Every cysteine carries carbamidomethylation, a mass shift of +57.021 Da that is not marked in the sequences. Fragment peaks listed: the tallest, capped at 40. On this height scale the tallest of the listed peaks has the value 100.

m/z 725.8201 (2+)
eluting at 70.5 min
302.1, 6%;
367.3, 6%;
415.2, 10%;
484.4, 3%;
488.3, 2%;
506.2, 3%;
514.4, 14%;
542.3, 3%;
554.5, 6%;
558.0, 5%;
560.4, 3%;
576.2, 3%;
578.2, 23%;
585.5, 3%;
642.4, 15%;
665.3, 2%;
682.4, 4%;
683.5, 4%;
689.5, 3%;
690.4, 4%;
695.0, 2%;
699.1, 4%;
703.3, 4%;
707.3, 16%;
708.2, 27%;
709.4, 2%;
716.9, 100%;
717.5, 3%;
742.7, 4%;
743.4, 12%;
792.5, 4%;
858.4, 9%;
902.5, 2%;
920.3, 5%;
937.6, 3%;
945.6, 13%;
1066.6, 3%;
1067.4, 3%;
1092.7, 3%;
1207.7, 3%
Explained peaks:
y2	367.3
b4-H2O	488.3
b4	506.2
y3	514.4
b5-NH3	576.2
y4	585.5
y5	642.4
b6-H2O	690.4
b6	708.2
precursor-H2O^2	716.9
y6	743.4
y7	858.4
b9-NH3	920.3
b9	937.6
y8	945.6
b10-H2O	1066.6
b10-NH3	1067.4
y9	1092.7
y10	1207.7
Peptide matches:
- QDDFSDTGAFWR[+6.0201] 0.99
Molecular formula: C58[13C]6H85N17O22
Error: +0.0 ppm
Explained intensity: 67%
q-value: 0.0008
Protein match: Angiotensin-converting enzyme (Ace, P09470)
Organism: Mus musculus
Order not shown by the fragments: Q1-D2, W11-R12

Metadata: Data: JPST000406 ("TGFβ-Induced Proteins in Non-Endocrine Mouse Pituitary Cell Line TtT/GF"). The sample was prepared from Mus musculus. Cleaved with trypsin. Instrument used: LTQ Orbitrap. MS2 resolution: low (0.5 m/z tolerance).